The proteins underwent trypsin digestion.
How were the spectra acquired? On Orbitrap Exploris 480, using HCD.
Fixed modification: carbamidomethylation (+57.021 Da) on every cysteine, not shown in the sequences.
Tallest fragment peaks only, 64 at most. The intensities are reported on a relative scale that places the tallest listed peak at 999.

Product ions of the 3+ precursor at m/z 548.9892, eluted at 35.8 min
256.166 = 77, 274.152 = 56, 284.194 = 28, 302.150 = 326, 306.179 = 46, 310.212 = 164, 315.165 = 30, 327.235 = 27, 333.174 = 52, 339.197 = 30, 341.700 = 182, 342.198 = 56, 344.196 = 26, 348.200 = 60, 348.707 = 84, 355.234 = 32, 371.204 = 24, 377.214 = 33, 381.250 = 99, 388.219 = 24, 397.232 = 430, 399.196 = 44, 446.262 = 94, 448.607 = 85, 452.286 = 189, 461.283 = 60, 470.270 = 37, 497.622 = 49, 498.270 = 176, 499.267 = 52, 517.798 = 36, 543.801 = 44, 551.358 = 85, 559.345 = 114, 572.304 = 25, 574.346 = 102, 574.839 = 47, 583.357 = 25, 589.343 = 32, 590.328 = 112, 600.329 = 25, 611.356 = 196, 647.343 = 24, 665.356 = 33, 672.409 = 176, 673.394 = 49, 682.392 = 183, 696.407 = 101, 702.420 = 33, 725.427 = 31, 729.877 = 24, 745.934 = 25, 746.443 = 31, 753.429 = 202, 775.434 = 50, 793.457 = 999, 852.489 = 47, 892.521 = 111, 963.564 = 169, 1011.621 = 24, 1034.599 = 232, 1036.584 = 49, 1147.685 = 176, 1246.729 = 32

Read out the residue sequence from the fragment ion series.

A precursor at m/z 548.9892 with charge 3+ means a neutral mass of 1643.946 Da.

Here is the y series, read from the C-terminus and starting from water plus a proton (19.018):
y? 333.174: +314.156 = a gap that may be K + W, or Q + W (this step gives no order)
y? 446.262: +113.088 = L/I
y? 559.345: +113.083 = L/I
y? 696.407: +137.062 = H
y? 793.457: +97.050 = P
y? 892.521: +99.064 = V
y? 963.564: +71.043 = A
y? 1034.599: +71.035 = A
y? 1147.685: +113.086 = L/I
From the final y ion to the full peptide (MH+): 497.27 = a gap that this step does not resolve

We read the b series from the N-terminus, starting from a proton (1.007):
b? 302.150: +301.143 = a gap that this step does not resolve
b? 399.196: +97.046 = P
b? 498.270: +99.074 = V
b? 611.356: +113.086 = L/I
b? 682.392: +71.036 = A
b? 753.429: +71.037 = A
b? 852.489: +99.060 = V

These singly charged ions give only part of the sequence: (301.143 Da)PVLAAVPHLL(314.156 Da). L stands for leucine or isoleucine, which have the same mass.

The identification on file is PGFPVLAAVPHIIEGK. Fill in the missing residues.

301.143 = PGF (calculated 301.143)
314.156 = EGK (calculated 314.159)
The whole peptide comes to 1643.940 Da, against 1643.946 measured.

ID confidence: near certain
Marked peaks:
333.174 y3 +EGK
446.262 y4 +I
559.345 y5 +I
696.407 y6 +H
348.707 y6++
793.457 y7 +P
397.232 y7++
892.521 y8 +V
963.564 y9 +A
1034.599 y10 +A
517.798 y10++
1147.685 y11 +L
574.346 y11++
672.409 y13++ +PV
448.607 y13+++
745.934 y14++ +F
302.150 b3 +PGF
399.196 b4 +P
498.270 b5 +V
611.356 b6 +L
682.392 b7 +A
753.429 b8 +A
852.489 b9 +V
543.801 b11++ +PH
315.165 y3-H2O
274.152 a3
583.357 a6
256.166 internal LAA
284.194 internal VLA
310.212 internal PVL
344.196 internal FPV
348.200 internal PHI
355.234 internal VLAA
381.250 internal PVLA
452.286 internal PVLAA
551.358 internal PVLAAV
590.328 internal PHIIE